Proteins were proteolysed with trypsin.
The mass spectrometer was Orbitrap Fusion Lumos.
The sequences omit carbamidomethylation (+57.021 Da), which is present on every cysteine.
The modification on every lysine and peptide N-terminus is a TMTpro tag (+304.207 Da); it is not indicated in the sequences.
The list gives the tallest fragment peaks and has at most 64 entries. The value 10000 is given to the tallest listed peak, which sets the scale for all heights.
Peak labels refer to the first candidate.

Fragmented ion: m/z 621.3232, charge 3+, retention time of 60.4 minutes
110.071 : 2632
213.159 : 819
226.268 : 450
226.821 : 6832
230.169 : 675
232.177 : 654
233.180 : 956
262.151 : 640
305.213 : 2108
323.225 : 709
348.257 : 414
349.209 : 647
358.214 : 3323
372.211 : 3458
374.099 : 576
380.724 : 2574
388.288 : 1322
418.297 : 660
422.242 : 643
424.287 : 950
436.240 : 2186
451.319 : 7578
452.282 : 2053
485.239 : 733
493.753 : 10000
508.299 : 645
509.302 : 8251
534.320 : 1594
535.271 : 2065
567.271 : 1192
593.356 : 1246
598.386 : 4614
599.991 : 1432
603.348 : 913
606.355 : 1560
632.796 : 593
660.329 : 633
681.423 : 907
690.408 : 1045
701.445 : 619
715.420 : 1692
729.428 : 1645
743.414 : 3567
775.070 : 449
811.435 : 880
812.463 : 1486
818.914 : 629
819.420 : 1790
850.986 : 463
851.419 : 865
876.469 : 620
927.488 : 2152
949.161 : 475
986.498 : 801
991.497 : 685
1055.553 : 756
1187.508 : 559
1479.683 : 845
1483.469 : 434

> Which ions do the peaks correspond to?
451.32 is y1; 598.39 is y2; 729.43 is y3; 876.47 is y4; 991.50 is y5; 452.28 is b1; 509.30 is b2; 606.36 is b3; 743.41 is b4; 372.21 is b4(2+); 436.24 is b5(2+); 986.50 is b6; 493.75 is b6(2+); 567.27 is b7(2+); 632.80 is b8(2+); 812.46 is y4-CH4SO; 927.49 is y5-CH4SO; 1055.55 is y6-CH4SO; 485.24 is b6-NH3(2+); 424.29 is a1; 715.42 is a4; 599.99 is parent-CH4SO(3+); 110.07 is immonium H; 305.21 is cleaved tag

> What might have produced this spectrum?
FGPHQDM(ox)MFK (confidence 99%)

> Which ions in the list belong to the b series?
b1, b2, b3, b4, b5, b6, b7 and b8.